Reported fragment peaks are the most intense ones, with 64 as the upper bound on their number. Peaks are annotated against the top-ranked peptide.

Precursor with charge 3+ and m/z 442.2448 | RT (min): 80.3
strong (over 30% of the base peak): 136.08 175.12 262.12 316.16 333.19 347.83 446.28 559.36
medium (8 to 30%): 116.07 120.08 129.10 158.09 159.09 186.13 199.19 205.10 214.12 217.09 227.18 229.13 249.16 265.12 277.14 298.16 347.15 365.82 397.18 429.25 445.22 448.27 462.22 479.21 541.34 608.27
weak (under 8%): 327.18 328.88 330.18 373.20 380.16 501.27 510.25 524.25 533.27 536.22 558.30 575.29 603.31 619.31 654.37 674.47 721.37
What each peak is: 120.08 = imm(F) | 136.08 = imm(Y) | 158.09 = y(1)-NH3 | 175.12 = y(1) | 205.10 = b(2) | 214.12 = internal-GGV | 227.18 = internal-LL | 229.13 = y(2)-NH3 | 262.12 = b(3) | 316.16 = y(3)-NH3 | 333.19 = y(3) | 429.25 = y(4)-NH3 | 446.28 = y(4) | 541.34 = y(5)-H2O | 559.36 = y(5)
Possible peptides:
  FGGVEYLLLSAR - 99%
Modified residues: none | Theoretical neutral mass: 1323.7187 Da | Mass error: -4.6 ppm | Share of listed intensity explained: 63% | Bond coverage: 6 of 11 | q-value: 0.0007 | From protein: Co-chaperonin GroES (groES, Q8NSS1) | Position in protein: 80-91 | Measured neutral mass: 1323.713 Da | Order taken from the database: F1-G2, V4-L7, S10-A11

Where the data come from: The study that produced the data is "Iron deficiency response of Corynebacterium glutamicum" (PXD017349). In terms of species, the sample is from Corynebacterium glutamicum ATCC 13032. The study examines how the soil bacterium Corynebacterium glutamicum adjusts its proteome to iron limitation during growth in glucose minimal medium. Wild-type cells were grown with regular (36 µM) or low (1 µM) iron in biological triplicates, with technical replicates, and harvested in late exponential phase. They were analysed by shotgun nanoLC-MS/MS and SWATH-MS quantification. Experimental condition: strain: ATCC 13032; genotype: wild type; material: cells; medium: glucose minimal medium; time: late exponential phase; treatment: regular iron; dose: 36 µM iron. The digest was prepared with trypsin. The instrument in this experiment was TripleTOF 6600.